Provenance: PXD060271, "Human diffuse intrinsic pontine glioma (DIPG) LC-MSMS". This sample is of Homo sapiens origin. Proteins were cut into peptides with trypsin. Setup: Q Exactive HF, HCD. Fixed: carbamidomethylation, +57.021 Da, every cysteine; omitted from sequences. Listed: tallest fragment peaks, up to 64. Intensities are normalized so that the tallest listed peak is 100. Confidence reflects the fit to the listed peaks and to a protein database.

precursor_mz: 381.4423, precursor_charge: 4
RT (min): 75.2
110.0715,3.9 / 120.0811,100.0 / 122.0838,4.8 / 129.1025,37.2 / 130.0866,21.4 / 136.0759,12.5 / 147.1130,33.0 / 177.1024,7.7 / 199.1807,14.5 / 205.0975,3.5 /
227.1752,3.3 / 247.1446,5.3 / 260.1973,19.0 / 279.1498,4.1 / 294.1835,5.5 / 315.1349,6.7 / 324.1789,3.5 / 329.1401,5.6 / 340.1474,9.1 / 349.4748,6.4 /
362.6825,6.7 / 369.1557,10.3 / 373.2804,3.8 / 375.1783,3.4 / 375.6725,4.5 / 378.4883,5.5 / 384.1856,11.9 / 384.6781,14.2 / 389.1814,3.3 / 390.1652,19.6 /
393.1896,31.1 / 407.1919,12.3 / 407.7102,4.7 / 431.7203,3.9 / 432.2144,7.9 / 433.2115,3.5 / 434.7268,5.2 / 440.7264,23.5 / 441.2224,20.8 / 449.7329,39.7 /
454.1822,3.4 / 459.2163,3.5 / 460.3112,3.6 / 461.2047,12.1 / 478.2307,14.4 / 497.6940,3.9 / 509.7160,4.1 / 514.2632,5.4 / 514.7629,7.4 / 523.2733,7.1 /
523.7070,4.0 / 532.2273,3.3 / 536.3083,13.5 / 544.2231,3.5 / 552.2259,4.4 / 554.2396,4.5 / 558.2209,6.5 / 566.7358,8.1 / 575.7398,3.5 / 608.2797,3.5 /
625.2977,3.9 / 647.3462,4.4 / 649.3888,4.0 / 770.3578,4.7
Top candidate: KYDAFLASESLIK with a calcium ion in place of two protons (+37.947 Da); the site is not settled (0.90)
Protein match: Large ribosomal subunit protein uL1 (RPL10A, P62906)
Location: 106-118
Organism: Homo sapiens
Marked peaks: [(147.1130, "y1 +K"), (260.1973, "y2 +I"), (373.2804, "y3 +L"), (460.3112, "y4 +S"), (393.1896, "y7²⁺ +ASE[Cation:Ca]"), (449.7329, "y8²⁺ +L"), (523.2733, "y9²⁺ +F"), (407.1919, "b3 +KYD"), (478.2307, "b4 +A"), (625.2977, "b5 +F"), (532.2273, "b9²⁺"), (575.7398, "b10²⁺ +S"), (129.1025, "y1-H2O"), (130.0866, "y1-NH3"), (384.1856, "y7-H2O²⁺"), (384.6781, "y7-NH3²⁺"), (440.7264, "y8-H2O²⁺"), (441.2224, "y8-NH3²⁺"), (514.2632, "y9-H2O²⁺"), (389.1814, "b3-H2O"), (390.1652, "b3-NH3"), (461.2047, "b4-NH3"), (608.2797, "b5-NH3"), (523.7070, "b9-NH3²⁺"), (566.7358, "b10-H2O²⁺"), (199.1807, "int LI-CO"), (227.1752, "int LI"), (120.0811, "F immonium"), (136.0759, "Y immonium")]